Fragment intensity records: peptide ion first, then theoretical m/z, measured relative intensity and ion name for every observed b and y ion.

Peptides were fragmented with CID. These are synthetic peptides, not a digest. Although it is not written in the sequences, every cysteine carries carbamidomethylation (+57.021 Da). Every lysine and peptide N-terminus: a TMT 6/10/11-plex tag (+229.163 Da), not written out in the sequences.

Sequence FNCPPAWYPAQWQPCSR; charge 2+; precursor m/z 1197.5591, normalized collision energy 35
	377.24, 4 (b1)
	491.28, 9 (b2)
	516.74, 2 (y8^2+)
	519.23, 20 (y4)
	646.80, 1 (y10^2+)
	647.29, 6 (y5)
	651.31, 40 (b3)
	748.36, 5 (b4)
	775.35, 1 (y12^2+)
	823.88, 1 (y13^2+)
	833.37, 13 (y6)
	845.42, 2 (b5)
	872.41, 13 (y14^2+)
	916.45, 20 (b6)
	961.43, 10 (y7)
	1032.47, 5 (y8)
	1102.53, 39 (b7)
	1129.52, 100 (y9)
	1265.60, 48 (b8)
	1292.58, 54 (y10)
	1362.65, 1 (b9)
	1433.69, 5 (b10)
	1478.66, 24 (y11)
	1549.70, 7 (y12)
	1561.75, 5 (b11)
	1646.75, 17 (y13)
	1743.81, 59 (y14)
	1747.83, 6 (b12)
	1875.88, 15 (b13)
	1903.84, 3 (y15)

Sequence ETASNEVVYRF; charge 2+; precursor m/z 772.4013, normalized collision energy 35
	322.19, 5 (y2)
	359.21, 34 (b1)
	460.26, 20 (b2)
	485.25, 11 (y3)
	507.26, 1 (y8^2+)
	531.30, 21 (b3)
	584.32, 15 (y4)
	618.33, 16 (b4)
	683.39, 57 (y5)
	689.86, 76 (b10^2+)
	732.37, 27 (b5)
	812.43, 8 (y6)
	861.42, 100 (b6)
	926.47, 10 (y7)
	960.48, 76 (b7)
	1013.51, 28 (y8)
	1059.55, 66 (b8)
	1084.54, 29 (y9)
	1185.59, 58 (y10)
	1222.62, 16 (b9)

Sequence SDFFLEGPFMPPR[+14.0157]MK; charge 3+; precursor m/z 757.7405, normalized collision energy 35
	317.20, 4 (b1)
	376.28, 19 (y1)
	432.23, 26 (b2)
	436.27, 13 (y5^2+)
	501.79, 6 (y6^2+)
	507.32, 7 (y2)
	575.33, 3 (y7^2+)
	579.30, 8 (b3)
	623.85, 13 (y8^2+)
	652.36, 100 (y9^2+)
	677.43, 5 (y3)
	716.89, 18 (y10^2+)
	726.37, 66 (b4)
	773.43, 10 (y11^2+)
	774.49, 4 (y4)
	839.45, 21 (b5)
	846.96, 5 (y12^2+)
	871.54, 30 (y5)
	882.95, 2 (b13^2+)
	920.50, 41 (y13^2+)
	948.47, 5 (b14^2+)
	968.49, 47 (b6)
	978.01, 10 (y14^2+)
	1002.58, 7 (y6)
	1025.51, 23 (b7)
	1122.57, 2 (b8)
	1149.65, 2 (y7)
	1246.70, 7 (y8)
	1269.64, 7 (b9)
	1303.72, 5 (y9)
	1400.68, 8 (b10)
	1432.76, 2 (y10)
	1545.85, 2 (y11)

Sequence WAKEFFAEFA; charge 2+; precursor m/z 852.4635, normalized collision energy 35
	416.25, 3 (b1)
	487.29, 9 (b2)
	560.83, 13 (b5^2+)
	634.37, 24 (b6^2+)
	669.88, 22 (b7^2+)
	734.41, 100 (b8^2+)
	807.94, 45 (b9^2+)
	844.54, 1 (b3)
	973.59, 2 (b4)
	1120.66, 3 (b5)
	1217.64, 2 (y8)
	1267.72, 2 (b6)
	1288.68, 3 (y9)
	1338.76, 2 (b7)
	1467.80, 2 (b8)

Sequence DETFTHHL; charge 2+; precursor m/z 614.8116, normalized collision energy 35
	269.16, 24 (y2)
	345.20, 7 (b1)
	406.22, 5 (y3)
	442.72, 10 (y7^2+)
	474.24, 5 (b2)
	480.73, 23 (b6^2+)
	507.27, 4 (y4)
	549.26, 100 (b7^2+)
	575.29, 5 (b3)
	722.36, 5 (b4)
	755.38, 3 (y6)
	823.40, 16 (b5)
	884.43, 6 (y7)
	960.46, 75 (b6)

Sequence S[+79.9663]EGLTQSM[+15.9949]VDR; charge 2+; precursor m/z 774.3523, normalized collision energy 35
	290.15, 10 (y2)
	376.17, 20 (y6^2+)
	389.21, 14 (y3)
	397.17, 36 (b1)
	483.24, 2 (y8^2+)
	511.75, 1 (y9^2+)
	526.21, 20 (b2)
	536.25, 10 (y4)
	576.27, 4 (y10^2+)
	583.23, 20 (b3)
	623.28, 43 (y5)
	696.32, 100 (b4)
	751.34, 54 (y6)
	797.36, 8 (b5)
	852.39, 64 (y7)
	925.42, 26 (b6)
	965.47, 12 (y8)
	1012.45, 2 (b7)
	1022.49, 54 (y9)
	1151.54, 39 (y10)
	1159.49, 7 (b8)
	1258.56, 18 (b9)
	1373.59, 48 (b10)

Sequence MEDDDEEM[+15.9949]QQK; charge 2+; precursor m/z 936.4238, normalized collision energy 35
	605.28, 80 (b3)
	720.31, 80 (b4)
	835.33, 100 (b5)
	1037.51, 40 (y6)
	1093.42, 40 (b7)
	1152.54, 40 (y7)
	1267.57, 20 (y8)

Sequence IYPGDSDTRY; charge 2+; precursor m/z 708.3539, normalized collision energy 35
	321.15, 3 (y5^2+)
	338.18, 1 (y2)
	343.25, 14 (b1)
	439.23, 100 (y3)
	506.32, 23 (b2)
	537.23, 2 (y9^2+)
	554.26, 2 (y4)
	603.37, 3 (b3)
	617.82, 34 (b9^2+)
	641.29, 29 (y5)
	660.39, 2 (b4)
	775.42, 44 (b5)
	813.34, 2 (y7)
	862.45, 1 (b6)
	910.39, 16 (y8)
	977.48, 96 (b7)
	1073.45, 12 (y9)
	1078.53, 2 (b8)

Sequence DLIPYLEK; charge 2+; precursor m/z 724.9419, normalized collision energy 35
	345.20, 20 (b1)
	376.28, 9 (y1)
	458.28, 43 (b2)
	505.32, 6 (y2)
	571.37, 62 (b3)
	618.40, 6 (y3)
	668.42, 1 (b4)
	781.47, 3 (y4)
	831.48, 3 (b5)
	878.52, 100 (y5)
	944.57, 3 (b6)
	991.60, 9 (y6)
	1073.61, 5 (b7)
	1104.69, 6 (y7)

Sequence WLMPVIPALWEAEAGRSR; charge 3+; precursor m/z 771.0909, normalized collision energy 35
	262.15, 3 (y2)
	273.66, 8 (y5^2+)
	373.70, 10 (y7^2+)
	416.25, 23 (b1)
	475.27, 3 (y4)
	529.33, 40 (b2)
	531.26, 6 (y9^2+)
	546.31, 8 (y5)
	587.80, 3 (y10^2+)
	623.32, 2 (y11^2+)
	660.37, 56 (b3)
	671.85, 34 (y12^2+)
	675.35, 5 (y6)
	728.39, 14 (y13^2+)
	746.39, 13 (y7)
	757.43, 3 (b4)
	777.92, 1 (y14^2+)
	826.45, 100 (y15^2+)
	856.50, 43 (b5)
	875.43, 7 (y8)
	891.97, 57 (y16^2+)
	948.51, 74 (y17^2+)
	969.58, 52 (b6)
	1025.56, 9 (b16^2+)
	1061.51, 8 (y9)
	1069.08, 17 (b17^2+)
	1137.67, 6 (b8)
	1174.60, 2 (y10)
	1245.63, 2 (y11)
	1250.75, 7 (b9)
	1342.69, 13 (y12)
	1455.77, 1 (y13)
	1565.88, 2 (b11)
	1651.89, 2 (y15)
	1765.95, 2 (b13)

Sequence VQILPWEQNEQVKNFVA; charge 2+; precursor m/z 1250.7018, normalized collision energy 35
	457.30, 22 (b2)
	570.38, 39 (b3)
	683.47, 66 (b4)
	780.52, 2 (b5)
	807.49, 17 (y5)
	906.56, 8 (y6)
	909.47, 3 (y13^2+)
	966.60, 6 (b6)
	1026.09, 28 (b13^2+)
	1034.62, 9 (y7)
	1083.11, 32 (b14^2+)
	1086.59, 3 (y16^2+)
	1095.64, 12 (b7)
	1156.64, 40 (b15^2+)
	1163.66, 10 (y8)
	1206.18, 100 (b16^2+)
	1223.70, 5 (b8)
	1277.71, 5 (y9)
	1337.74, 7 (b9)
	1405.76, 11 (y10)
	1466.78, 7 (b10)
	1534.81, 5 (y11)
	1594.84, 5 (b11)
	1693.91, 9 (b12)
	1720.89, 5 (y12)
	1817.94, 60 (y13)
	1931.02, 8 (y14)

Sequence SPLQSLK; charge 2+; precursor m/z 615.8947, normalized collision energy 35
	317.20, 35 (b1)
	352.73, 1 (y4^2+)
	376.28, 25 (y1)
	457.80, 5 (y6^2+)
	489.36, 11 (y2)
	527.34, 11 (b3)
	576.39, 28 (y3)
	655.40, 15 (b4)
	704.45, 16 (y4)
	742.43, 10 (b5)
	817.53, 6 (y5)
	855.51, 11 (b6)
	914.59, 100 (y6)

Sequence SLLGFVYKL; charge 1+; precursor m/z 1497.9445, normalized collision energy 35
	430.29, 2 (b2)
	489.36, 6 (y2)
	543.37, 6 (b3)
	600.39, 10 (b4)
	652.42, 20 (y3)
	747.46, 28 (b5)
	751.49, 11 (y4)
	846.53, 33 (b6)
	898.56, 5 (y5)
	955.58, 21 (y6)
	1009.59, 26 (b7)
	1068.67, 14 (y7)
	1181.75, 14 (y8)
	1366.85, 100 (b8)